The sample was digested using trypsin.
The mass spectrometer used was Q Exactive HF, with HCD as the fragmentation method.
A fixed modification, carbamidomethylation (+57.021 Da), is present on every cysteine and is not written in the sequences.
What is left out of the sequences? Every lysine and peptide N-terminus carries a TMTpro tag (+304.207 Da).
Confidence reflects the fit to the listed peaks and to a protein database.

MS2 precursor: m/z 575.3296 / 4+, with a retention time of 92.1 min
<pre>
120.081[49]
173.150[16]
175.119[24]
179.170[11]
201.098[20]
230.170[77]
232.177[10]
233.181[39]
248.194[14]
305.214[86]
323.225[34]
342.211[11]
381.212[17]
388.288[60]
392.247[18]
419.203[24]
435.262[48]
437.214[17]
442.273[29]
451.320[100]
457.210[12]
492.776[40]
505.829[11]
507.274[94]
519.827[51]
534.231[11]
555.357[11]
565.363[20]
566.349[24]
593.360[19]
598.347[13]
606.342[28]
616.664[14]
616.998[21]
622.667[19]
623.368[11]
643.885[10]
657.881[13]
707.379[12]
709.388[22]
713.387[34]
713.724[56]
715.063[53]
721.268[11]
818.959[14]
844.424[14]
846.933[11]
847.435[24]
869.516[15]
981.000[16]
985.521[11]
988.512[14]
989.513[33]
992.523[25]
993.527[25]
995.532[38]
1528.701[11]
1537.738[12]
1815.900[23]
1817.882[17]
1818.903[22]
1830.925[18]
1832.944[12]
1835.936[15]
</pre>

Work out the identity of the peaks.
{"y1": 451.32, "y2": 566.35, "y4": 869.52, "y4^2": 435.26, "y5^2": 492.78, "b1": 392.25, "b2": 507.27, "b3": 606.34, "b4^2": 519.83, "b5^2": 593.36, "b6^2": 657.88, "b10^3": 616.66, "internal-DRF": 419.20, "internal-DRFD": 534.23, "F immonium": 120.08, "cleaved tag": 305.21, "b10^3 iso1": 617.00}

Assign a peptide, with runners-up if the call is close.
SDVKFEDRFDK [99%]

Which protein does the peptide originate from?
Transmembrane 9 superfamily member 3 (Tm9sf3, Q9ET30), residues 198 to 208.

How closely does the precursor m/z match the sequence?
With a calculated m/z of 575.3282, the error comes to +2.4 ppm.

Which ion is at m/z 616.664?
m/z 616.664 = b10^3; the first 10 residues (SDVKFEDRFD), charge 3+.

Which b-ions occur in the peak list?
b1, b2, b3, b4, b5, b6 and b10.